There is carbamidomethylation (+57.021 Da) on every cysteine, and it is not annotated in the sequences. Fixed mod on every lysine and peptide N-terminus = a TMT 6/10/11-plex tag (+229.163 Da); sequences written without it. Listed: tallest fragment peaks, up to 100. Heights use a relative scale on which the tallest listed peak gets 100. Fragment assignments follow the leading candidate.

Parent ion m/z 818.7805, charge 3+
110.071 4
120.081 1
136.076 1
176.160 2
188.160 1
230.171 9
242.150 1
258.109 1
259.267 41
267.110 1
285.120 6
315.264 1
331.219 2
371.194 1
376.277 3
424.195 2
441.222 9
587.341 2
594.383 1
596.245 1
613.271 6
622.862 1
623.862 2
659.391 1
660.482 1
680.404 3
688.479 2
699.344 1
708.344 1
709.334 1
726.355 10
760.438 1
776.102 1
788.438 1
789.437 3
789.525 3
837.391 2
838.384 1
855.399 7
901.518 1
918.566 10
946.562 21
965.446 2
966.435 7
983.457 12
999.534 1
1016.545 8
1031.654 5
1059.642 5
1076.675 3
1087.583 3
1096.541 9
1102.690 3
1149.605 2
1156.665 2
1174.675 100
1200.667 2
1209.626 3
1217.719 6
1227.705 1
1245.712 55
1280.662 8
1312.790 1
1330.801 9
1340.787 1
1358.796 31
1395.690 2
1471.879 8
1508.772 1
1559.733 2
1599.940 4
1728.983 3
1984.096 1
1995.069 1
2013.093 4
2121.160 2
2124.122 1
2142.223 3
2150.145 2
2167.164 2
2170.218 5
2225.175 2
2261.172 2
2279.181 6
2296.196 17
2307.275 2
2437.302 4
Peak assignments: immonium H (110.071), whole tag (230.171), int. IQ (242.150), int. QE (258.109), y2-H2O (267.110), y2 (285.120), b1 (331.219), int. IQE (371.194), y3-NH3 (424.195), y3 (441.222), y5-NH3 (596.245), y5 (613.271), a2 (660.482), b2 (688.479), y6-H2O (708.344), y6-NH3 (709.334), y6 (726.355), a3 (789.525), y7-H2O (837.391), y7 (855.399), a4 (918.566), b4 (946.562), y8-H2O (965.446), y8-NH3 (966.435), y8 (983.457), a5 (1031.654), b5 (1059.642), y9 (1096.541), b6-H2O (1156.665), b6 (1174.675), y10 (1209.626), a7 (1217.719), b7-H2O (1227.705), b7 (1245.712), y11 (1280.662), a8 (1330.801), b8-H2O (1340.787), b8 (1358.796), y12 (1395.690), b9 (1471.879), y13 (1508.772), b10 (1599.940), b11 (1728.983), y16 (2124.122), a15 (2142.223), b15 (2170.218), b16 (2307.275)
Candidate: TKEEIDALIQELGDRHE, probability 0.99
Mods: only the fixed ones
Formula: C100[13C]8H178N26[15N]2O36
Calculated monoisotopic mass: 2453.3168 Da
Bond coverage: 14 of 16
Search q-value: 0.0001
Source protein: Probable glycine dehydrogenase (decarboxylating) subunit 1 (gcvPA, P54376)
Protein positions: 432-448
Organism: Bacillus subtilis
Order not shown by the fragments: G13-D14

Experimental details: The sample derives from Bacillus subtilis PY79. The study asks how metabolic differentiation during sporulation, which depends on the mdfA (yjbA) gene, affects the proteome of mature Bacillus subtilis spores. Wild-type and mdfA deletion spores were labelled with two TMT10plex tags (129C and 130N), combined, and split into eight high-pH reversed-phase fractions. Sample details: strain: PY79; material: mature spores; extract: high pH reversed-phase peptide fraction; fraction: 3. Enzyme: trypsin. Spectra from Orbitrap Fusion.